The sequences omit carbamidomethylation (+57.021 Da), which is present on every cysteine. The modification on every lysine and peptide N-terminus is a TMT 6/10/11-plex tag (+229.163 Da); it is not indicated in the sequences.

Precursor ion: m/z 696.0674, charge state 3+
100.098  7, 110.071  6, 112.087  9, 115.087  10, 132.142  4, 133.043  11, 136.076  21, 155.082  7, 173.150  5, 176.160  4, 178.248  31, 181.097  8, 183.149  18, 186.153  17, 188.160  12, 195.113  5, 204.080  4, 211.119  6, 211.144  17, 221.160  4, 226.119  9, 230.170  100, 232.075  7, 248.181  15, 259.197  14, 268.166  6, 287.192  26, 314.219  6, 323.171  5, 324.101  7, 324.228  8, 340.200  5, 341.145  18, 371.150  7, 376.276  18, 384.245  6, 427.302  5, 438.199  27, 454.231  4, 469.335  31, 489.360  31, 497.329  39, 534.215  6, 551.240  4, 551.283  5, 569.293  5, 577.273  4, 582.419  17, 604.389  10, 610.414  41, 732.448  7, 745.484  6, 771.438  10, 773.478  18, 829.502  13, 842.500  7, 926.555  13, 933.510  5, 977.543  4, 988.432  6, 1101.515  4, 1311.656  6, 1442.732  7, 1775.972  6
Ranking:
1) GPLLYCARPPQDLK | 0.99
Modified residues: only the fixed ones; Precursor mass error: -0.3 ppm; Intensity explained: 63%; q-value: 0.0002; Taxon: Homo sapiens; Precursor neutral mass: 2085.180 Da; Order not fixed by the main ion series: A7-R8
Annotation: {"Imm-R-NH3": 112.087, "Imm-C(cam)": 133.043, "Imm-Y": 136.076, "intact tag": 230.170, "a1+": 259.197, "b1+": 287.192, "PPQ internal": 323.171, "PLL internal": 324.228, "PQD internal": 341.145, "y1+": 376.276, "b2+": 384.245, "PPQD internal": 438.199, "PQDL internal": 454.231, "a3+": 469.335, "y2+": 489.360, "b3+": 497.329, "YCAR internal": 551.240, "PPQDL internal": 551.283, "a4+": 582.419, "y3+": 604.389, "b4+": 610.414, "y4+": 732.448, "a5+": 745.484, "b5+": 773.478, "y5+": 829.502, "y6+": 926.555, "b6+": 933.510}

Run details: The sample derives from Homo sapiens. The sample: material: secretome (cell culture supernatant). enzyme=trypsin. Instrument | Q Exactive.